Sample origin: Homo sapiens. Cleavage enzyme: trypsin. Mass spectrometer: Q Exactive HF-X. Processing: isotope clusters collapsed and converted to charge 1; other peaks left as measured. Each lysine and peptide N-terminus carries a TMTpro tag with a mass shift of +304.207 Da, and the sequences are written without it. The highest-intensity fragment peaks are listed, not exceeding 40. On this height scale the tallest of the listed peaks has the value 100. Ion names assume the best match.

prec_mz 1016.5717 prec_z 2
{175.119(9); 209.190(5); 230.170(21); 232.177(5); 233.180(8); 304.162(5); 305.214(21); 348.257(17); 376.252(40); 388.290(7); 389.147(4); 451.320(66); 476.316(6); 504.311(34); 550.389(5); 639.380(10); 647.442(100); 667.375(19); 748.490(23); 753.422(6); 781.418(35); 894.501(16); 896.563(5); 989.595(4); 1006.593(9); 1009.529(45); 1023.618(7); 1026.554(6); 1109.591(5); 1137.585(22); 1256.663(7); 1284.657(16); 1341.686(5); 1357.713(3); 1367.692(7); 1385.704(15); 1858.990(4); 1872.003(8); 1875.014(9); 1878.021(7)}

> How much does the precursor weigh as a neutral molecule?
Applying (m/z − 1.00728) × 2 yields 2031.129 Da.

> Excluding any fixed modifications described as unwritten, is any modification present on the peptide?
Nope.

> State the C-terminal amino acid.
K, that is, lysine.

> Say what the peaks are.
y1 +K (451.320); y2 +V (550.389); y3 +P (647.442); y4 +T (748.490); y6 +QF (1023.618); b1 +A (376.252); b2 +Q (504.311); b3 +Y (667.375); b4 +N (781.418); b5 +L (894.501); b6 +D (1009.529); b7 +Q (1137.585); b8 +F (1284.657); b9 +T (1385.704); y6-17 (1006.593); b9-18 (1367.692); a1 (348.257); a2 (476.316); a3 (639.380); a4 (753.422); a7 (1109.591); a8 (1256.663); a9 (1357.713); tag ion (305.214)

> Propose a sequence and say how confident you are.
#1 AQYNLDQFTPVK | very high

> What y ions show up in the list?
y1, y2, y3, y4 and y6.

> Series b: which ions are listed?
b1, b2, b3, b4, b5, b6, b7, b8 and b9.

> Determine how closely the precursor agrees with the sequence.
Calculated m/z 1016.5716 implies an error of +0.1 ppm.

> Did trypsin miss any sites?
No missed sites.